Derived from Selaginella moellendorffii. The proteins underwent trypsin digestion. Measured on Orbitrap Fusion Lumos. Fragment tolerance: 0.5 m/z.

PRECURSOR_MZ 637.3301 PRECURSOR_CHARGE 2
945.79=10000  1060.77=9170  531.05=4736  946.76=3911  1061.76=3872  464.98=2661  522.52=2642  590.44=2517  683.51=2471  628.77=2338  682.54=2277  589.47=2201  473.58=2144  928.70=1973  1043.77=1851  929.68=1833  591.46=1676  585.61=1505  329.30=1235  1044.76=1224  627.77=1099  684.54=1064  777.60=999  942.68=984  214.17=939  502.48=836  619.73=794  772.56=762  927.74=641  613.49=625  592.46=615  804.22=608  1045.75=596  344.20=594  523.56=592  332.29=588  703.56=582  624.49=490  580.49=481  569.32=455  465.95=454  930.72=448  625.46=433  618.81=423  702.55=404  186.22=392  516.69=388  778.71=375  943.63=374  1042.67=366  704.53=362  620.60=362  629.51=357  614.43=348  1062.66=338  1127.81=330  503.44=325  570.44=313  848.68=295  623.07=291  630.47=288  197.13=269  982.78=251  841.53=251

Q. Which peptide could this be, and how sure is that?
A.
1. NVDPAFQGIGQK (99%)

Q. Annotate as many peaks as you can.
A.
mz,ion
186.22,a2
197.13,b2-NH3
214.17,b2
329.30,b3
332.29,y3
473.58,y9^2
502.48,y5
503.44,y5+i
531.05,y10^2
580.49,y11^2
613.49,y6-NH3
628.77,parent-H2O^2
772.56,b7
777.60,y7
778.71,y7+i
848.68,y8
928.70,y9-NH3
942.68,b9
943.63,b9+i
945.79,y9
946.76,y9+i
1042.67,y10-H2O
1043.77,y10-NH3
1044.76,y10-NH3+i
1060.77,y10
1061.76,y10+i
1127.81,b11

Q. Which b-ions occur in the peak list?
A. b2, b3, b7, b9 and b11.